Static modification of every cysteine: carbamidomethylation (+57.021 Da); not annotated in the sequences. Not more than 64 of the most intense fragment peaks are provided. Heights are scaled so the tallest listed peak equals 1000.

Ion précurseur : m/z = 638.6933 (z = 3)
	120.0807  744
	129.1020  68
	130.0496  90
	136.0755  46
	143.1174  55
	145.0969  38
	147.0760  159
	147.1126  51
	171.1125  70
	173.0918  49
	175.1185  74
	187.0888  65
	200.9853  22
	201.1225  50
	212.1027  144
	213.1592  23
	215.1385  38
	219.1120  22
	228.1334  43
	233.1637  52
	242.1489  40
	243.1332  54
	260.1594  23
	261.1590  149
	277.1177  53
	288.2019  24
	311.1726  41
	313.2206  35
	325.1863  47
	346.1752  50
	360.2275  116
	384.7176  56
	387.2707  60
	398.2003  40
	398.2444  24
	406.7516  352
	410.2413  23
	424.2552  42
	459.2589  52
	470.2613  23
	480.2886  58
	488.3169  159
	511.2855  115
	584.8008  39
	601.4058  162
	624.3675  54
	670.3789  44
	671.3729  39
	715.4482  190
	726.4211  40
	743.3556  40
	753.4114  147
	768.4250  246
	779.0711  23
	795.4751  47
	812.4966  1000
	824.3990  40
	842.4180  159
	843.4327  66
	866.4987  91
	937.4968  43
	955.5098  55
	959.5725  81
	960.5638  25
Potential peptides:
1. VAGLESLGDLFPNLTVIR, 99%
Mods: none; Monoisotopic mass: 1913.0622 Da; Mass error: -2.2 ppm; Matched intensity: 66%; Backbone bonds with an ion: 13 of 17; Protein's organism: Homo sapiens; Neutral mass: 1913.058 Da; Residues the ladder does not order: V1-A2, L4-E5, S6-L7, G8-D9
Peak annotations:
	120.0807  744 = imm F
	129.1020  68 = unassigned
	130.0496  90 = unassigned
	136.0755  46 = unassigned
	143.1174  55 = a2
	145.0969  38 = unassigned
	147.0760  159 = unassigned
	147.1126  51 = unassigned
	171.1125  70 = b2
	173.0918  49 = unassigned
	175.1185  74 = y1
	187.0888  65 = unassigned
	200.9853  22 = unassigned
	201.1225  50 = internal-SL
	212.1027  144 = internal-PN
	213.1592  23 = internal-VI
	215.1385  38 = internal-LT
	219.1120  22 = unassigned
	228.1334  43 = b3
	233.1637  52 = internal-LF-CO
	242.1489  40 = internal-AGL
	243.1332  54 = internal-LE
	260.1594  23 = unassigned
	261.1590  149 = internal-LF
	277.1177  53 = unassigned
	288.2019  24 = y2
	311.1726  41 = unassigned
	313.2206  35 = unassigned
	325.1863  47 = internal-PNL
	346.1752  50 = unassigned
	360.2275  116 = unassigned
	384.7176  56 = unassigned
	387.2707  60 = y3
	398.2003  40 = unassigned
	398.2444  24 = y7-NH3^2+
	406.7516  352 = y7^2+
	410.2413  23 = unassigned
	424.2552  42 = unassigned
	459.2589  52 = unassigned
	470.2613  23 = b5
	480.2886  58 = y8^2+
	488.3169  159 = y4
	511.2855  115 = unassigned
	584.8008  39 = unassigned
	601.4058  162 = y5
	624.3675  54 = unassigned
	670.3789  44 = b7
	671.3729  39 = unassigned
	715.4482  190 = y6
	726.4211  40 = unassigned
	743.3556  40 = unassigned
	753.4114  147 = unassigned
	768.4250  246 = unassigned
	779.0711  23 = unassigned
	795.4751  47 = y7-NH3
	812.4966  1000 = y7
	824.3990  40 = unassigned
	842.4180  159 = b9
	843.4327  66 = unassigned
	866.4987  91 = unassigned
	937.4968  43 = b10-H2O
	955.5098  55 = b10
	959.5725  81 = y8
	960.5638  25 = unassigned

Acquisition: Organism(s): Homo sapiens. Digestion enzyme: trypsin. Fragmentation type: HCD.